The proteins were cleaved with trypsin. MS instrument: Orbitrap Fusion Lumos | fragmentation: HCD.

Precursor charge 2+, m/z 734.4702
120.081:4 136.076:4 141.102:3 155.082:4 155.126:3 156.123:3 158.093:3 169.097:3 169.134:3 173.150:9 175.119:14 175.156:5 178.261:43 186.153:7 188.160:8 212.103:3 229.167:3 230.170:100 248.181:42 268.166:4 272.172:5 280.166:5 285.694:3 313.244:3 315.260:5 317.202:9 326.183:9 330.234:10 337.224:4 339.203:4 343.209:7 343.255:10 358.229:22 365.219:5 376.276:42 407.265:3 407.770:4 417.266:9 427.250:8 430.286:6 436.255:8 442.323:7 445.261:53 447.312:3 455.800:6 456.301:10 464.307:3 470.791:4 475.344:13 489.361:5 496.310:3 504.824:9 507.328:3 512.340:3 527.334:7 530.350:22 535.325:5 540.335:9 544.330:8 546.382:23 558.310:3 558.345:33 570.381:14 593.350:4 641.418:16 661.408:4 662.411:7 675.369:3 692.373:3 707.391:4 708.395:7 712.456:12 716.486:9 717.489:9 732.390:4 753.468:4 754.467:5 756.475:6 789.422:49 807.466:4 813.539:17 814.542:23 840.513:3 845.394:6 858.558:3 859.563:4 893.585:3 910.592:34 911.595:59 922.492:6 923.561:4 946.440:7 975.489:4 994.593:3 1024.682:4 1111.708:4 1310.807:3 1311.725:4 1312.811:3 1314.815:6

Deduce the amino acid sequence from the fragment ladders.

Neutral mass 1466.926 Da (precursor m/z 734.4702, 2+).

Starting from water plus a proton (19.018), the y series reads from the C-terminus:
y1 376.276: +357.258 = K(+229.16)
y2 475.344: +99.068 = V
y3 546.382: +71.038 = A
y5 716.486: +170.104 = a mass that would fit A + V, or G + L/I
y6 813.539: +97.053 = P
y7 910.592: +97.053 = P
From the final y ion to the full peptide (MH+): 557.34 = an unresolved gap

The b-ion series, read from the N-terminus, with a start of 1.007 (one proton):
b1 358.229: +357.222 = Q with the terminal +229.16
b2 445.261: +87.032 = S
b3 558.345: +113.084 = L/I

Partial sequence: [TMT6plex]-QSLPP[170.104]AVK[TMT6plex]. Each L may be isoleucine.

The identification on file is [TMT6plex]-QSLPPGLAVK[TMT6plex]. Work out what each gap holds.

The gap of 170.104 is GL, calculated 170.106.
Calculated mass 1466.923 Da; observed 1466.926 Da.

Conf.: high, 99%
Ion assignments:
230.17: cleaved tag
268.17: internal-PGL
330.23: a1
339.20: internal-PGLA
358.23: b1
365.22: internal-LPPG
376.28: y1
417.27: a2
427.25: b2-H2O
436.26: internal-PPGLA
445.26: b2
455.80: y7++
475.34: y2
512.34: y8++
530.35: a3
535.33: internal-PPGLAV
540.34: b3-H2O
546.38: y3
558.35: b3
716.49: y5
813.54: y6
910.59: y7